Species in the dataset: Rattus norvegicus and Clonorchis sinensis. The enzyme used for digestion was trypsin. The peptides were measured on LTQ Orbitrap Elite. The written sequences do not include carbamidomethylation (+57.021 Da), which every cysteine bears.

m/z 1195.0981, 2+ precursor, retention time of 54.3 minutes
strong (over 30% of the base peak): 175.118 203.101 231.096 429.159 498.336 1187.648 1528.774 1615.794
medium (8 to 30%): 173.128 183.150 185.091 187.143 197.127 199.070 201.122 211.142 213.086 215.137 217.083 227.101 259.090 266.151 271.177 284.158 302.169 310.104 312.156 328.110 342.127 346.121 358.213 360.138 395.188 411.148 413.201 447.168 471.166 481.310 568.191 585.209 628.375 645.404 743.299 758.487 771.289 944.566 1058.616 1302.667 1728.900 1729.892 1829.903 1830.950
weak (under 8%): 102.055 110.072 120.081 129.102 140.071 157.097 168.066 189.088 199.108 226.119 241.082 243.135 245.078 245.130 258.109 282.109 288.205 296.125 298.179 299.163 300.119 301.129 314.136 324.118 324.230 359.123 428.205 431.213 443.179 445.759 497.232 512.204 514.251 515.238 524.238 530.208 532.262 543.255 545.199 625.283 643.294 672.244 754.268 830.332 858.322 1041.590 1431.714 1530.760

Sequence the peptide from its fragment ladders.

The precursor ion (m/z 1195.0981, charge 2+) has a neutral mass of 2388.182 Da.

y series, reading in from the C-terminus, initial value water plus a proton (19.018):
y1 175.118: +156.100 = R
y(n) 498.336: +323.218 = a gap of unknown composition
y(n) 645.404: +147.068 = F
y(n) 758.487: +113.083 = L/I
y(n) 944.566: +186.079 = W
y(n) 1058.616: +114.050 = N
y(n) 1187.648: +129.032 = E
y(n) 1302.667: +115.019 = D
y(n) 1431.714: +129.047 = E
y(n) 1528.774: +97.060 = P
y(n) 1615.794: +87.020 = S
Spacing between the final y ion and MH+: 773.39 = a gap of unknown composition

b ladder from the N-terminus, baseline proton = 1.007:
b2 231.096: +230.089 = possibly E + T
b3 360.138: +129.042 = E
b4 447.168: +87.030 = S

Joining the ladders at b 447.168 and y 1615.794: 327.23 = a gap of unknown composition

Partial sequence: [230.089]ES[327.23]SPEDENWLF[323.218]R. L is written for L/I.

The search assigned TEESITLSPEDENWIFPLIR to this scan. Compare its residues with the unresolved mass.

- TE: calculated 230.090, observed 230.089
- ITL: calculated 327.216, observed 327.23
- PLI: calculated 323.221, observed 323.218
Total: 2388.185 Da calculated, 2388.182 Da from the precursor.

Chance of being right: 99%
Fragment annotation: 231.10 b2 | 1528.77 y12 | 203.10 a2 | 429.16 b4-H2O | 498.34 y4 | 175.12 y1 | 1187.65 y9 | 1615.79 y13 | 645.40 y5 | 284.16 internal SIT-H2O | 360.14 b3 | 342.13 b3-H2O | 447.17 b4 | 481.31 y4-NH3 | 215.14 internal IT | 328.11 internal EES-H2O | 211.14 internal PL | 187.14 internal IT-CO | 302.17 internal SIT | 259.09 internal EE | 471.17 internal PEDE | 1058.62 y8 | 771.29 internal PEDENW | 758.49 y6 | 173.13 internal SI-CO | 585.21 internal PEDEN | 201.12 internal SI | 944.57 y7 | 628.38 y5-NH3 | 197.13 internal IT-H2O | 185.09 internal SP | 213.09 b2-H2O | 227.10 internal PE | 346.12 internal EES | 1302.67 y10 | 183.15 internal PL-CO | 271.18 y2-NH3 | 358.21 internal IFP | 301.13 internal NW | 643.29 b6-H2O | 241.08 internal EE-H2O | 102.06 immonium E | 199.11 internal PE-CO | 431.21 internal ESIT | 120.08 immonium F | 543.26 internal ENWI | 545.20 internal DENW | 1041.59 y8-NH3 | 1431.71 y11 | 157.10 internal SP-CO